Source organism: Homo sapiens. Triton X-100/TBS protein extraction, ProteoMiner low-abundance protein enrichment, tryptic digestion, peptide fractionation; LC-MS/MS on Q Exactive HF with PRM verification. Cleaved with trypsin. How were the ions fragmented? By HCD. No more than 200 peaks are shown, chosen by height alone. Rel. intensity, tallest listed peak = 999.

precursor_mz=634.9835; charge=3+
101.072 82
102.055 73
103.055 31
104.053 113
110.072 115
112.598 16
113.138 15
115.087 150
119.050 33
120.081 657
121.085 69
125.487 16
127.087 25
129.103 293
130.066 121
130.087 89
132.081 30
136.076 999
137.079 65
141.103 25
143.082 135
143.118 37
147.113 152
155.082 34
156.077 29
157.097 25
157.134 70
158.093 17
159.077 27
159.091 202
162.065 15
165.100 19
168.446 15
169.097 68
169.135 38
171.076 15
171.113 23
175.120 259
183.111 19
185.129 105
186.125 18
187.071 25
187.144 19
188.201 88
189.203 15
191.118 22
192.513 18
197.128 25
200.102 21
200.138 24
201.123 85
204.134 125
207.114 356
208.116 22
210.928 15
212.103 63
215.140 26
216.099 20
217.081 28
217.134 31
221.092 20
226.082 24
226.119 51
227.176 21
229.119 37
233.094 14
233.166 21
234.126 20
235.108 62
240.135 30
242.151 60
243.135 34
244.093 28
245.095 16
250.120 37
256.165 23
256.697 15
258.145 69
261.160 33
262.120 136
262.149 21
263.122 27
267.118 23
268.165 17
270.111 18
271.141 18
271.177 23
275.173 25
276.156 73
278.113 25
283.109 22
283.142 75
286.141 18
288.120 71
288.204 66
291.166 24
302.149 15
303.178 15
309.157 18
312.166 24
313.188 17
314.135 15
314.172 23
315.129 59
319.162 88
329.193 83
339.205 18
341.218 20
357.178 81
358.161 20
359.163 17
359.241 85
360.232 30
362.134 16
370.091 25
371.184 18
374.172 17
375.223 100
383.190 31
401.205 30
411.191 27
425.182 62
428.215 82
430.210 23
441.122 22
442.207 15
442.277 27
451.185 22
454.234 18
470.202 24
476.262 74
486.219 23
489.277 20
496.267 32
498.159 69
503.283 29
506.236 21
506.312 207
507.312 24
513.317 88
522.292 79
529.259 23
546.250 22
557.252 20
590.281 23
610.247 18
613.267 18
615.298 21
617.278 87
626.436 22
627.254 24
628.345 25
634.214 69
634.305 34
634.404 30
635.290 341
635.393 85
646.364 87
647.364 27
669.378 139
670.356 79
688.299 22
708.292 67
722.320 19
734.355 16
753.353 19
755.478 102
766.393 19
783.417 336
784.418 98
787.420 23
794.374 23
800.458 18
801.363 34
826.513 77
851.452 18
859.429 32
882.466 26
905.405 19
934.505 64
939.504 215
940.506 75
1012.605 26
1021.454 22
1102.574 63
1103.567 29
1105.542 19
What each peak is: immonium Y (136.076); immonium F (120.081); y6 (783.417); y1 (175.120); y8 (939.504); y4 (506.312); y5 (669.378); immonium M (104.053); b2 (185.129); y6 13C (784.418); y3 (359.241); immonium Q (101.072); b4 (428.215); int QDL (357.178); y8 13C (940.506); immonium E (102.055); a2 (157.134); immonium F 13C (121.085); y2 (288.204); immonium Y 13C (137.079); y9 (1102.574); int NYF (425.182); int AQD (315.129); b4-NH3 (411.191); y4 13C (507.312); y2-NH3 (271.177); int QDLE (486.219); int DLE (358.161); y4-NH3 (489.277); y6-NH3 (766.393); int GVN (271.141); y1-NH3 (158.093); b3 (313.188)
Proposed sequence: IAQDLEMYGVNYFAIR, confident
Chemical formula: C87H131N21O25S; Matched intensity: 38%; Backbone bonds with an ion: 11 of 15; Protein: Merlin (NF2, P35240); Protein positions: 210-225; Organism: Homo sapiens